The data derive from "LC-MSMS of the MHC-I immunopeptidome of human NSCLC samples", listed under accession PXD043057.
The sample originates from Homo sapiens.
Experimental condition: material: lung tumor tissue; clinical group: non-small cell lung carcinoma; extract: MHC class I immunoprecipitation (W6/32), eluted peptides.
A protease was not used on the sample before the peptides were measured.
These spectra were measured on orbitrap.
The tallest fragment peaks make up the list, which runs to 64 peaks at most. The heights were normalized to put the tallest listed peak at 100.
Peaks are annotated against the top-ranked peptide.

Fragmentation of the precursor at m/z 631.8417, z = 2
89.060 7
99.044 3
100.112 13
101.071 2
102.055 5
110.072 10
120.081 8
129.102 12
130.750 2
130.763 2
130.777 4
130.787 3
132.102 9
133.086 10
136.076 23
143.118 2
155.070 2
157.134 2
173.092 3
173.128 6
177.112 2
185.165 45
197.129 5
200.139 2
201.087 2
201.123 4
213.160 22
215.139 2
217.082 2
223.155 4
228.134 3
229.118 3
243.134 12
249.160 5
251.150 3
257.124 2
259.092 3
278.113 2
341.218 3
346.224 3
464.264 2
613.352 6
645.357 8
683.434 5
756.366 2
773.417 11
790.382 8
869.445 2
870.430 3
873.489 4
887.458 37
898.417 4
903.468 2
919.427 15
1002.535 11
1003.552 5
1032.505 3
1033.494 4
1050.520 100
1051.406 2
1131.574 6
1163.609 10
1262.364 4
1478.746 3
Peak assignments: 101.07 = imm. Q, 102.06 = imm. E, 132.10 = y1, 136.08 = imm. Y, 185.17 = a2, 201.12 = VE-CO internal, 213.16 = b2, 229.12 = VE internal, 243.13 = y2-H2O, 259.09 = EE internal, 278.11 = YN internal, 645.36 = y5, 773.42 = y6, 869.45 = y7-H2O, 870.43 = y7-NH3, 873.49 = b7, 887.46 = y7, 1002.54 = b8, 1032.51 = y8-H2O, 1033.49 = y8-NH3, 1050.52 = y8, 1131.57 = b9, 1163.61 = y9
Assignment: VLYNQRVEEI, 99%
Precursor mass error: +1.7 ppm
Cleavages seen: 8 of 9
Protein: Signal recognition particle subunit SRP68 (SRP68, Q9UHB9)
Location: 231-240
Taxon: Homo sapiens
Stretches of unproven order: R6-V7